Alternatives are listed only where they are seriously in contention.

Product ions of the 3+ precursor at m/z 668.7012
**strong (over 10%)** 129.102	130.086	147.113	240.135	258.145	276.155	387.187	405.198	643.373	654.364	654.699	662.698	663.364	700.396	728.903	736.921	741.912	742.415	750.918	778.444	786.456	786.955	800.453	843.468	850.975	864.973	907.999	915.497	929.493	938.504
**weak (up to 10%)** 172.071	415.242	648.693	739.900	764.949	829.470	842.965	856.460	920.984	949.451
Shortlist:
1. [+43.0058]-QVRVFRLITENTVEEK, 0.80
Neutral mass: 2003.082 Da
What each peak is: y1 +K = 147.113; y2 +E = 276.155; y3 +E = 405.198; y8 = 949.451; y12++ = 739.900; b1 +[+43.0058]-Q = 172.071; b6++ = 415.242; b10++ = 643.373; b11++ +N = 700.396; b12++ +T = 750.918; b13++ +V = 800.453; b14++ +E = 864.973; b15++ +E = 929.493; y1-H2O = 129.102; y1-NH3 = 130.086; y2-H2O = 258.145; y3-H2O = 387.187; b12-H2O++ = 741.912; b14-NH3++ = 856.460; b15-NH3++ = 920.984; parent-H2O+++ = 662.698; b12-H2O++ iso1 = 742.415

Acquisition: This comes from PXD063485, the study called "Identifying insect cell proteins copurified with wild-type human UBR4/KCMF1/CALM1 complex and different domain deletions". The sample was taken from Trichoplusia ni. Sample conditions: strain: High Five cells; material: purified recombinant human UBR4/KCMF1/CALM1 complex with copurified insect proteins; extract: HisTrap affinity and size-exclusion purification. Digestion was done with trypsin. Peptides were fragmented with HCD and the spectra were recorded on Orbitrap Exploris 480.